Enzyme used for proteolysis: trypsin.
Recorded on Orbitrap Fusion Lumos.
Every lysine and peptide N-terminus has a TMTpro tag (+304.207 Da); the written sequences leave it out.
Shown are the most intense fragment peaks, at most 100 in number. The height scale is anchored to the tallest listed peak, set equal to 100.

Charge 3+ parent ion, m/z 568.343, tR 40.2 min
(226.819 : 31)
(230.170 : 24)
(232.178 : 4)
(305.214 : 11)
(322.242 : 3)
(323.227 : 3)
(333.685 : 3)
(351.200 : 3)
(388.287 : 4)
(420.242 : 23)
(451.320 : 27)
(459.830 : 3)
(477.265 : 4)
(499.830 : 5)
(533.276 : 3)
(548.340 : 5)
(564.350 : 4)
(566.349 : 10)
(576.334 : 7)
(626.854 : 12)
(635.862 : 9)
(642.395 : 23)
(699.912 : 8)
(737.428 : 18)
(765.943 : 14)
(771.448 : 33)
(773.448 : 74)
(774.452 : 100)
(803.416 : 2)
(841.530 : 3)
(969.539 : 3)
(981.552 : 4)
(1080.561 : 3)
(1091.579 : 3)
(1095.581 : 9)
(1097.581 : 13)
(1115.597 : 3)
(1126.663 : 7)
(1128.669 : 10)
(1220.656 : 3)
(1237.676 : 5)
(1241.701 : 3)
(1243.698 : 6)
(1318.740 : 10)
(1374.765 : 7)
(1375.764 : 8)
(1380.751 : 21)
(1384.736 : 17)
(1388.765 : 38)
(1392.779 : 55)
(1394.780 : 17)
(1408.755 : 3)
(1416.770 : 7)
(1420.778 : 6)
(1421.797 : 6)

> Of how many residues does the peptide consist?
Residue count: 7.

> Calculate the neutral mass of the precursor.
In daltons, 1702.007, from (m/z − 1.00728) × 3.

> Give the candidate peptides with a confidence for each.
DGVEKDK, 0.99

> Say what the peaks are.
  451.320 y_1
  566.349 y_2
  499.830 y_3++
  564.350 y_4++
  642.395 y_6++
  420.242 b_1
  477.265 b_2
  576.334 b_3
  626.854 b_6++
  548.340 a_3
  305.214 cleaved tag